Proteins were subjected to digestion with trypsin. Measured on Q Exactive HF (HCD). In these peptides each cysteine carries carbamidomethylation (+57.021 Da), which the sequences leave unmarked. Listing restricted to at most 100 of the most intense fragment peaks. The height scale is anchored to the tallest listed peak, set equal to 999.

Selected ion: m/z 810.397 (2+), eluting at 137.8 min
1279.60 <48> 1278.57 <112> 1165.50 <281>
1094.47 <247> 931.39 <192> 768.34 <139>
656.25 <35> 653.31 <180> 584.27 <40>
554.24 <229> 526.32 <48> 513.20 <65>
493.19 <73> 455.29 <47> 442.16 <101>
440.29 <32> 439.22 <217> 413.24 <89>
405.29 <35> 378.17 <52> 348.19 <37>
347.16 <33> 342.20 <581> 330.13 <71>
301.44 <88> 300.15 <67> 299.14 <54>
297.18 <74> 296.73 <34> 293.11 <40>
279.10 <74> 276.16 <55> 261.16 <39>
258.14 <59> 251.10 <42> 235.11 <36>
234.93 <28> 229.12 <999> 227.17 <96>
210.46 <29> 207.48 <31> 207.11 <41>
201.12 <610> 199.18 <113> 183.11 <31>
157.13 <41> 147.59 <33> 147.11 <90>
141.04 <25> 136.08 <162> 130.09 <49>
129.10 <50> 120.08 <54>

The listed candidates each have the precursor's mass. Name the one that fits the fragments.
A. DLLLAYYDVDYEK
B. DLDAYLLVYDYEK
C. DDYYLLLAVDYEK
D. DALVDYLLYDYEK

A
A count of matched b and y ions gives 14 for A, 5 for B, 5 for C and 5 for D.

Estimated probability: 99%
Fragment annotation:
147.11: y1 +K
276.16: y2 +E
439.22: y3 +Y
554.24: y4 +D
653.31: y5 +V
768.34: y6 +D
931.39: y7 +Y
1094.47: y8 +Y
1165.50: y9 +A
1278.57: y10 +L
229.12: b2 +DL
342.20: b3 +L
455.29: b4 +L
526.32: b5 +A
129.10: y1-H2O
130.09: y1-NH3
258.14: y2-H2O
201.12: a2
199.18: int. LL-CO
207.11: int. AY-CO
227.17: int. LL
235.11: int. AY
251.10: int. YD-CO
279.10: int. YD
293.11: int. YE
330.13: int. DVD
348.19: int. LAY
378.17: int. YDV
442.16: int. YYD
493.19: int. YDVD
513.20: int. AYYD
136.08: imm Y